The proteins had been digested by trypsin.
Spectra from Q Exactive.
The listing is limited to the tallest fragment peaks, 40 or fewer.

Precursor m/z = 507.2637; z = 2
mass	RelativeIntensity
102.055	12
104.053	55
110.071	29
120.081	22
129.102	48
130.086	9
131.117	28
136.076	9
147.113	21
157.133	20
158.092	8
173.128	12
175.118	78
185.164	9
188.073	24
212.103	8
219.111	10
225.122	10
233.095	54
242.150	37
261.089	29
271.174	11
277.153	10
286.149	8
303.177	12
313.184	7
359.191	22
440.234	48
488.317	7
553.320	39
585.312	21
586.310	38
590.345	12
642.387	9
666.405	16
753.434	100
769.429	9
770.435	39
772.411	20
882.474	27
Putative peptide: MESLLHQR (99%)
PTMs: none; Elemental formula: C42H72N14O13S; Calculated mass: 1012.5124 Da; Mass error: +0.4 ppm; Intensity explained: 52%; Bonds covered: 7 of 7; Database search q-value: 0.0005; Observed mass: 1012.513 Da
Annotation:
m/z 753.434: y6
m/z 175.118: y1
m/z 104.053: Imm-M
m/z 233.095: a2
m/z 440.234: y3
m/z 553.320: y4
m/z 110.071: Imm-H
m/z 261.089: b2
m/z 882.474: y7
m/z 666.405: y5
m/z 303.177: y2
m/z 102.055: Imm-E
m/z 158.092: y1-NH3
m/z 286.149: y2-NH3